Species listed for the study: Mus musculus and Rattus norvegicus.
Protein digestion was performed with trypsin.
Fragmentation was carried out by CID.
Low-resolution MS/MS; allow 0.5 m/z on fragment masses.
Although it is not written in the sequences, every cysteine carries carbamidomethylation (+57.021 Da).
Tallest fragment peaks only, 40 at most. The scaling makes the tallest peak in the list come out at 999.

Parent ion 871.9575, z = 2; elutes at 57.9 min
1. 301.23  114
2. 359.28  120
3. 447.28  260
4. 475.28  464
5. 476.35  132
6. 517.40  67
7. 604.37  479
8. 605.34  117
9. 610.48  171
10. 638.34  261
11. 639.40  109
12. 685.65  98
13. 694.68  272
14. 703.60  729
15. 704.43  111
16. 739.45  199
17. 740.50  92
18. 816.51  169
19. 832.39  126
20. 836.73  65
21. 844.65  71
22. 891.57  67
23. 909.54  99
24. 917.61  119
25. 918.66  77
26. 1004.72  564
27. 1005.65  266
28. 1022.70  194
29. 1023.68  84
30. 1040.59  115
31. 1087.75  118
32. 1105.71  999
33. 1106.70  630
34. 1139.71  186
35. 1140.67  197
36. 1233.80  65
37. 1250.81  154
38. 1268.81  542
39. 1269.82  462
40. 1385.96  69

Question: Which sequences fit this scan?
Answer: [-17.0265]-QLIHYTSTLVSGTPSR [almost certain]

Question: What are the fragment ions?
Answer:
1105.71  y11
703.60  y7 or y13²⁺
1106.70  y11 isotope
1004.72  y10
1268.81  y12
604.37  y6
475.28  b4
1269.82  y12 isotope
1005.65  y10 isotope
638.34  b5
447.28  a4
739.45  b6
1022.70  b9-H2O
1139.71  b10
610.48  a5
816.51  y8
1250.81  y12-H2O
476.35  b4 isotope
359.28  y3
917.61  y9
1087.75  y11-H2O
605.34  y6 isotope
1040.59  b9
639.40  b5 isotope
909.54  b8-H2O
740.50  b6 isotope
1023.68  b9-H2O isotope
918.66  y9 isotope
517.40  y5

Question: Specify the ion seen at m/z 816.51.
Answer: The annotation at m/z 816.51 is y8, which stands for the last 8 residues (LVSGTPSR), charge 1+.

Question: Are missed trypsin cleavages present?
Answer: None were missed.

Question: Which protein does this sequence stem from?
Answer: Ig-like domain-containing protein (A0ABK0LM72, Rattus norvegicus), residues 46 to 61; the same sequence is also encoded elsewhere (other genes: 1).